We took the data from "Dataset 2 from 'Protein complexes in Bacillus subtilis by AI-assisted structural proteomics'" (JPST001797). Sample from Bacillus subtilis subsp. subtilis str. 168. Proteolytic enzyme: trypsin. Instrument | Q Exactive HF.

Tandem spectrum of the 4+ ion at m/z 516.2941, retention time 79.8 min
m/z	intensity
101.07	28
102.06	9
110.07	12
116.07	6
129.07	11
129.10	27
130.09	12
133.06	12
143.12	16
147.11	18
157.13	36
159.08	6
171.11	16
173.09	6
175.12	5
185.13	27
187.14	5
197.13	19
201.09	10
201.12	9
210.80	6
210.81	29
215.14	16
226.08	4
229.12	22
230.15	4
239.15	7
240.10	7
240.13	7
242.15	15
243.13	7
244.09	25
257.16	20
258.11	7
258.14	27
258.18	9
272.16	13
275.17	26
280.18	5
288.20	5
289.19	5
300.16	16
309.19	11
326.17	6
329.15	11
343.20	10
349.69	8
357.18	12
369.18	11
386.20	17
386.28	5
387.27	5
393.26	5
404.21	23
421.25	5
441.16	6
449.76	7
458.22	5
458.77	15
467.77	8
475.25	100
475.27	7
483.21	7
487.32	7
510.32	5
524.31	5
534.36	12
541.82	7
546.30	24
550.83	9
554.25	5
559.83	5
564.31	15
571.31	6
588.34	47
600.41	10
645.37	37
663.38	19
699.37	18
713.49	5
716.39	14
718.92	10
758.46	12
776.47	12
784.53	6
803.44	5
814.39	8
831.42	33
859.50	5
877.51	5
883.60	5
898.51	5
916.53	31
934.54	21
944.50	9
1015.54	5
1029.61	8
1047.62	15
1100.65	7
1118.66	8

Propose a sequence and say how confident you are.
EIIHAVLTGLALDQLAEQK (99%)

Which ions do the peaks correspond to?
{"101.07": "immonium Q", "102.06": "a1", "110.07": "immonium H", "129.10": "y1-H2O", "130.09": "y1-NH3", "143.12": "internal AV-CO", "147.11": "y1", "157.13": "internal LA-CO", "159.08": "internal TG", "171.11": "internal AV", "173.09": "internal AE-CO", "185.13": "internal LA", "201.09": "internal AE", "201.12": "internal LD-CO", "215.14": "a2", "229.12": "internal LD", "240.10": "internal EQ-H2O", "242.15": "internal QL", "243.13": "b2", "244.09": "internal DQ", "257.16": "y2-H2O", "258.11": "internal EQ", "258.14": "y2-NH3", "272.16": "internal LTG", "275.17": "y2", "300.16": "internal ALD", "329.15": "internal AEQ", "343.20": "internal TGLA", "349.69": "y6-H2O++", "357.18": "internal LDQ", "386.20": "y3-H2O", "404.21": "y3", "421.25": "internal IHAV", "458.22": "y4-NH3", "458.77": "b9-H2O++", "467.77": "b9++", "475.25": "y4", "475.27": "b4-H2O", "524.31": "b10++", "546.30": "b5-H2O", "550.83": "b11-H2O++", "559.83": "b11++", "564.31": "b5", "571.31": "y5-NH3", "588.34": "y5", "645.37": "b6-H2O", "663.38": "b6", "699.37": "y6-NH3", "716.39": "y6", "758.46": "b7-H2O", "776.47": "b7", "814.39": "y7-NH3", "831.42": "y7", "859.50": "b8-H2O", "877.51": "b8", "916.53": "b9-H2O", "934.54": "b9", "944.50": "y8", "1015.54": "y9", "1029.61": "b10-H2O", "1047.62": "b10", "1100.65": "b11-H2O", "1118.66": "b11"}

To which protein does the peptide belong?
Uncharacterized protein YpjQ (ypjQ, P54173), residues 59 to 77.